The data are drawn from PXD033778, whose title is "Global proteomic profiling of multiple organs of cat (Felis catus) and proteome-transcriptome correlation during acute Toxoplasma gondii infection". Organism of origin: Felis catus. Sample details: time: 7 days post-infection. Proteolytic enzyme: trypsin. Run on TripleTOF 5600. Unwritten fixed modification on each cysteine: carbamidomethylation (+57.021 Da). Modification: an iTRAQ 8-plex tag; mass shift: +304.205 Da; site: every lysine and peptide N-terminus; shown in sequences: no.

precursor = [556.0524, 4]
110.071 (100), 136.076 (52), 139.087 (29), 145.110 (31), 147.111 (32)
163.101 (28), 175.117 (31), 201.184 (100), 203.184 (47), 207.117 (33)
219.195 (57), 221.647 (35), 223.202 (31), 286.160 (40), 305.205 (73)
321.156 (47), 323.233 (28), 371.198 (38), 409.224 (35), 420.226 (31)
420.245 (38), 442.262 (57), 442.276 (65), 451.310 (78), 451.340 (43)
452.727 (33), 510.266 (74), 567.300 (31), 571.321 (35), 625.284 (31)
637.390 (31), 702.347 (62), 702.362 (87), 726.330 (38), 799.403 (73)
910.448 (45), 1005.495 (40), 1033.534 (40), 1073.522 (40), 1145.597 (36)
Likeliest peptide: HGNQYIQVNEPWK (99%)
Mods: only the fixed ones
Theoretical neutral mass: 2220.1901 Da
Precursor error: -4.3 ppm
Share of listed intensity explained: 23%
Protein match: Methionine--tRNA ligase, cytoplasmic (MARS1, A0ABI7YV69)
Location: 714-726
Protein's organism: Felis catus
Residues whose order the peaks leave open: G2-Q4, I6-Q7, V8-P11
What each peak is:
m/z 451.310: y1
m/z 637.390: y2
m/z 442.276: b1
m/z 371.198: b4^2
m/z 452.727: b5^2
m/z 1145.597: b7
m/z 110.071: H immonium
m/z 136.076: Y immonium